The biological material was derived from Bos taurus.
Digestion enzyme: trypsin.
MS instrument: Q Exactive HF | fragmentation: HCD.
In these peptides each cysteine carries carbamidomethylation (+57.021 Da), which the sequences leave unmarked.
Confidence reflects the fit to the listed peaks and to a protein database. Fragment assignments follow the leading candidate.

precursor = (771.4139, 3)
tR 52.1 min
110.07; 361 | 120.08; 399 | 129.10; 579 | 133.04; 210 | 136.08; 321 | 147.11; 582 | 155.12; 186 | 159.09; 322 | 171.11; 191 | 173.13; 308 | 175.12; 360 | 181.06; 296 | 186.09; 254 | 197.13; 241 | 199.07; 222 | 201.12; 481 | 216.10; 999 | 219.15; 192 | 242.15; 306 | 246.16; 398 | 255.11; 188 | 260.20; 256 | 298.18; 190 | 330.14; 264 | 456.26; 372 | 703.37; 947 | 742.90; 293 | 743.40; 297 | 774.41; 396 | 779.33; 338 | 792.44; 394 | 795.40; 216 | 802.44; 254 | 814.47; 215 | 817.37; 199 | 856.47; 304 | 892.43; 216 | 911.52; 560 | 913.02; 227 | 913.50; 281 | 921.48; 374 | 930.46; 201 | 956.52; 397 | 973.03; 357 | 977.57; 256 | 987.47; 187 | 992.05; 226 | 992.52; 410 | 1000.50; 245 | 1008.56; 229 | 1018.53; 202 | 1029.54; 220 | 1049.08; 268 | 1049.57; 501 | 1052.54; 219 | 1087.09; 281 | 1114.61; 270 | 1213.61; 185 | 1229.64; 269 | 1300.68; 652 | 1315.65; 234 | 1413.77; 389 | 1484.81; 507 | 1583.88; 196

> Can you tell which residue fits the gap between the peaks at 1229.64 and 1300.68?
The separation is 71.04, consistent with alanine (A) at residue mass 71.04.

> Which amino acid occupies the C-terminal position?
Lysine, K.

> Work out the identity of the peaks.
[(129.10, "y1-18"), (147.11, "y1"), (199.07, "b2-17"), (216.10, "b2"), (260.20, "y2"), (330.14, "b3"), (742.90, "y14^2"), (743.40, "y14^2+i"), (792.44, "y15^2"), (856.47, "y16^2"), (913.02, "y17^2"), (956.52, "y18^2"), (992.05, "y19^2"), (1049.08, "y20^2"), (1049.57, "y20^2+i"), (1114.61, "y10"), (1229.64, "y11"), (1300.68, "y12"), (1413.77, "y13"), (1484.81, "y14"), (1583.88, "y15")]

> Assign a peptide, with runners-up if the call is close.
SQNASLQVAIADAEQRGELALK
Posterior probability: 99%

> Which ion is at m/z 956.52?
m/z 956.52 = y18^2; the last 18 residues (SLQVAIADAEQRGELALK), charge 2+.